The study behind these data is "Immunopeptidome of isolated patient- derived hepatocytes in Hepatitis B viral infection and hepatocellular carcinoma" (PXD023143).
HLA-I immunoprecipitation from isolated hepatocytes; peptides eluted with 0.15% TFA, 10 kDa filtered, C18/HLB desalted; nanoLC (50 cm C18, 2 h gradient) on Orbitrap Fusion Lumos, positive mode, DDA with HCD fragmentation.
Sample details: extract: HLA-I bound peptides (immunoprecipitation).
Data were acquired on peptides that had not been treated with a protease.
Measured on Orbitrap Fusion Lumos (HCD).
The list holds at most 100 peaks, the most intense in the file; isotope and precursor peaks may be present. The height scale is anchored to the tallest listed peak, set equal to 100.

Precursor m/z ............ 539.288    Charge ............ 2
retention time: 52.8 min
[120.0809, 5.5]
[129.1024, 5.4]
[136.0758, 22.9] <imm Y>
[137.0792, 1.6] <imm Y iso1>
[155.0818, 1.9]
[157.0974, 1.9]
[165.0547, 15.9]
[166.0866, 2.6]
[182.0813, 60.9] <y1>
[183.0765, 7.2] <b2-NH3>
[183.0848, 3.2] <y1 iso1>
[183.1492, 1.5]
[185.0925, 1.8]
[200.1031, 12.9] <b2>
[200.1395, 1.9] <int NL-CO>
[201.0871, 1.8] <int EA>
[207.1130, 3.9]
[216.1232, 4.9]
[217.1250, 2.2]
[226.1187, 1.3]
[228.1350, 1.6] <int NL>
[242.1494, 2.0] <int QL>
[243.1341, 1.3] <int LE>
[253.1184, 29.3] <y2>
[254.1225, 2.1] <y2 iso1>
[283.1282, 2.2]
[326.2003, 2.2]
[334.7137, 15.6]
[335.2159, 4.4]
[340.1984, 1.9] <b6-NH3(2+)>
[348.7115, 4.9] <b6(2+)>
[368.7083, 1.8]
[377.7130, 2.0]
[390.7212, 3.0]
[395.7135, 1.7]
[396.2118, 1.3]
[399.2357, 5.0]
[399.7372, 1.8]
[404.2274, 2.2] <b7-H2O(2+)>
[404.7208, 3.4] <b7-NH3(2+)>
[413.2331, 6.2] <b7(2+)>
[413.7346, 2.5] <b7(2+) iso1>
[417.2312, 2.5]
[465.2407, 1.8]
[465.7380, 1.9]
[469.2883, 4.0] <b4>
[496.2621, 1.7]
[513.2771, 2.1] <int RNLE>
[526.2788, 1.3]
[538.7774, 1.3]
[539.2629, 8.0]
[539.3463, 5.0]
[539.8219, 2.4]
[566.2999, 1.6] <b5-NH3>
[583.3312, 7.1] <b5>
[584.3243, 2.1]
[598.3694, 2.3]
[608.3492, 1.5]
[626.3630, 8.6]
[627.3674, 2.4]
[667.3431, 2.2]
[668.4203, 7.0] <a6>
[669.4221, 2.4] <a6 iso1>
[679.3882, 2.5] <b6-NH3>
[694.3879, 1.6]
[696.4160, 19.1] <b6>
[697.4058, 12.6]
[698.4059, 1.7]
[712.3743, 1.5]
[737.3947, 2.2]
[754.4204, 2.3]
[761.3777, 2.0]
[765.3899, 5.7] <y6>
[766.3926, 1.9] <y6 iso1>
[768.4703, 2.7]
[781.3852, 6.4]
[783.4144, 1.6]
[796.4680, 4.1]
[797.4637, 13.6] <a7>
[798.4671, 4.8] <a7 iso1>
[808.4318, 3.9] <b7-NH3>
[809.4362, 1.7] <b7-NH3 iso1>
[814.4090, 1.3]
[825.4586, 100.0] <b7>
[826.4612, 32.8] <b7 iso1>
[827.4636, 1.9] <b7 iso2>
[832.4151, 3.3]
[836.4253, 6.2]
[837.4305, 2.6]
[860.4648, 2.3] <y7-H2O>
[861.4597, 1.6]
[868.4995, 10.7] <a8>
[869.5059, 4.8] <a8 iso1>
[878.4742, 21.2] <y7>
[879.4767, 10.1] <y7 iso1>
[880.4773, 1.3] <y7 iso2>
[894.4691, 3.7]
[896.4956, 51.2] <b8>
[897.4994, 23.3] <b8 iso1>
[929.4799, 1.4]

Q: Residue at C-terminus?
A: Tyrosine, i.e. Y.

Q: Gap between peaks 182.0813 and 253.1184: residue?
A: The spacing comes out at 71.0371. That corresponds to alanine (A), residue mass 71.0371.

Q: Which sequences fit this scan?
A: AQLRNLEAY
How sure: firm, 99%